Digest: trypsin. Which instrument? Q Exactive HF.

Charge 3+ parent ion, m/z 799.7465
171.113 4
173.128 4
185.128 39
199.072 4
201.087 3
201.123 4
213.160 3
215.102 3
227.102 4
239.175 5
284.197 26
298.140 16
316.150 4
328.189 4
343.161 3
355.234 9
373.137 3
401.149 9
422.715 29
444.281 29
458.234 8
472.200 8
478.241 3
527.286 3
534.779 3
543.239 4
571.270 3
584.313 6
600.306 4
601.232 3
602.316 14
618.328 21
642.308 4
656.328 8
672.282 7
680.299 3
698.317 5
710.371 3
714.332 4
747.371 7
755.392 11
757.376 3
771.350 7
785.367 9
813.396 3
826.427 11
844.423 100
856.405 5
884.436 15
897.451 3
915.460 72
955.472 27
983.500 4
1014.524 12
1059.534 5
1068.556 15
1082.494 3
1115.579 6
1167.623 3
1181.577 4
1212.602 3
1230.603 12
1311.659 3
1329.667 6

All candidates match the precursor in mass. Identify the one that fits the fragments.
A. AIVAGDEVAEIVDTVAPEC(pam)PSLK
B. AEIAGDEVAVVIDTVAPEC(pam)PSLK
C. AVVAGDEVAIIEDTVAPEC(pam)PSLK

A

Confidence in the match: very strong
Ions assigned:
ion	m/z
y4	444.281
y5 +C(pam)	618.328
y6 +E	747.371
y7 +P	844.423
y7^2	422.715
y8 +A	915.460
y8^2	458.234
y9 +V	1014.524
y10 +T	1115.579
y11 +D	1230.603
y12 +V	1329.667
b2 +AI	185.128
b3 +V	284.197
b4 +A	355.234
b6 +GD	527.286
b7 +E	656.328
b8 +V	755.392
b9 +A	826.427
b10 +E	955.472
b11 +I	1068.556
b12 +V	1167.623
y8-H2O	897.451
y11-H2O	1212.602
y12-H2O	1311.659
internal VA	171.113
internal TV-CO	173.128
internal AE	201.087
internal TV	201.123
internal IV	213.160
internal VD	215.102
internal PE	227.102
internal APE	298.140
internal VDT	316.150
internal IVD	328.189
internal VAGD	343.161
internal AGDE	373.137
internal PEC(pam)	401.149
internal PEC(pam)PSL	698.317